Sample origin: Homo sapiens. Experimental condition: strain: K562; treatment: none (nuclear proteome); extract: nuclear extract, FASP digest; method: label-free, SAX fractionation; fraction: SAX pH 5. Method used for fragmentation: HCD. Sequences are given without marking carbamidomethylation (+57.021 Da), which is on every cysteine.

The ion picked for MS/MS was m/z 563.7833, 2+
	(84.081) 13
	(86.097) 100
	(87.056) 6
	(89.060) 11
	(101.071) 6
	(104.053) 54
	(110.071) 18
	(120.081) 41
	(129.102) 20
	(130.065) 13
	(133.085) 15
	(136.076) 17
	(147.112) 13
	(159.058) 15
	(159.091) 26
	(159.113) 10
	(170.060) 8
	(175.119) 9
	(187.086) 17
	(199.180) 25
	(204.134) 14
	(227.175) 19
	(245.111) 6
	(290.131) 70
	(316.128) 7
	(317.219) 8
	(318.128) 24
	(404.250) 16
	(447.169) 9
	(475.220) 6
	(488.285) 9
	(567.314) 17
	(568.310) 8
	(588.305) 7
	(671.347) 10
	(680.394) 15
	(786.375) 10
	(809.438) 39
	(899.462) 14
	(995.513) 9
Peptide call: MWEIYSLGK, probability 99%
Formula: C53H79N11O14S
Calculated monoisotopic mass: 1125.5529 Da
Mass error: -0.7 ppm
Cleavages seen: 8 of 8
Source protein: Tyrosine-protein kinase BTK (BTK, Q06187)
Residues: 587-595
Protein's organism: Homo sapiens
Neutral mass: 1125.552 Da
Peak identities: immonium K-NH3 (84.08), immonium L/I (86.10), immonium M (104.05), y1-H2O (129.10), immonium Y (136.08), y1 (147.11), immonium W (159.09), y2 (204.13), a2 (290.13), internal-WE (316.13), y3 (317.22), b2 (318.13), y4 (404.25), b3 (447.17), y5 (567.31), y6 (680.39), y7 (809.44), y8 (995.51)